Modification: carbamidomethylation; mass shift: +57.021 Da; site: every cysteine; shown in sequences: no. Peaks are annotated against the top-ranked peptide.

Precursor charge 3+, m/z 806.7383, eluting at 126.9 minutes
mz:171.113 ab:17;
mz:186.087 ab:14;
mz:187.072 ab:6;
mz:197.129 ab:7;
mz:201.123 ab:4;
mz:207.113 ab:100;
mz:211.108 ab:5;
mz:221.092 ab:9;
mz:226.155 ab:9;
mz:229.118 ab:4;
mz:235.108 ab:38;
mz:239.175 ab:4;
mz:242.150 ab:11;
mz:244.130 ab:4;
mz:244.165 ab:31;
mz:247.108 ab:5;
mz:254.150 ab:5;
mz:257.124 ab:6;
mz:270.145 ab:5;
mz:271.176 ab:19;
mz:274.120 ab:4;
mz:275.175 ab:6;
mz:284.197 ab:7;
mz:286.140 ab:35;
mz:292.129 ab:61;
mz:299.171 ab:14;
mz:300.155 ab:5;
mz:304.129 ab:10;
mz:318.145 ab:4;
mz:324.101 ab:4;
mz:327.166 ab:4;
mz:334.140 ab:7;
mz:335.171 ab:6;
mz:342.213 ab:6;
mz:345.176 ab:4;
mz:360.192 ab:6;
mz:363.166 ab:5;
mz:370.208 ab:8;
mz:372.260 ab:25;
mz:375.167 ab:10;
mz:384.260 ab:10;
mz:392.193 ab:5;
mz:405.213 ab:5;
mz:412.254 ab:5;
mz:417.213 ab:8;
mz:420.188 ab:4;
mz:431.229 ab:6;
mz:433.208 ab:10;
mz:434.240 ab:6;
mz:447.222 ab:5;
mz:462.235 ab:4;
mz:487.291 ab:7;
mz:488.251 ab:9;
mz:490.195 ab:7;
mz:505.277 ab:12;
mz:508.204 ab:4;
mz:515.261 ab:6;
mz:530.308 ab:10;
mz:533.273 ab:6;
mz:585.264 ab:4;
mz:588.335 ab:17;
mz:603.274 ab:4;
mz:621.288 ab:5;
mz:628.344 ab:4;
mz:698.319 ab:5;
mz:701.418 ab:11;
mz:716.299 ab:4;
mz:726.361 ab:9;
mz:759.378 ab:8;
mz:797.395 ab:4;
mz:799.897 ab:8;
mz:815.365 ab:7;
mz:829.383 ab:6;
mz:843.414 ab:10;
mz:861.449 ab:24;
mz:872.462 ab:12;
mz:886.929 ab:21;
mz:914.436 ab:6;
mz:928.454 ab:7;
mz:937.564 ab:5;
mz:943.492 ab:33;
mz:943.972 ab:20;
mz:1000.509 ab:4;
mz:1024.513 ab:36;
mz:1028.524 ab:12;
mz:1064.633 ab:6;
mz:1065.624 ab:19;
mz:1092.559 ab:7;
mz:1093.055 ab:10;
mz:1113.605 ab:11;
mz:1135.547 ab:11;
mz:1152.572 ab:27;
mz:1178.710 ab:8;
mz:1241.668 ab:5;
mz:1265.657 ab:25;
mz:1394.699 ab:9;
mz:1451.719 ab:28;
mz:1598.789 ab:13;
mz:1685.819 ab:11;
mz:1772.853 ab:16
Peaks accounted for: no ion series assigned
Best candidate: not identified

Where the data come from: Organism: Dicentrarchus labrax. The protease here was trypsin. Data acquired on Q Exactive.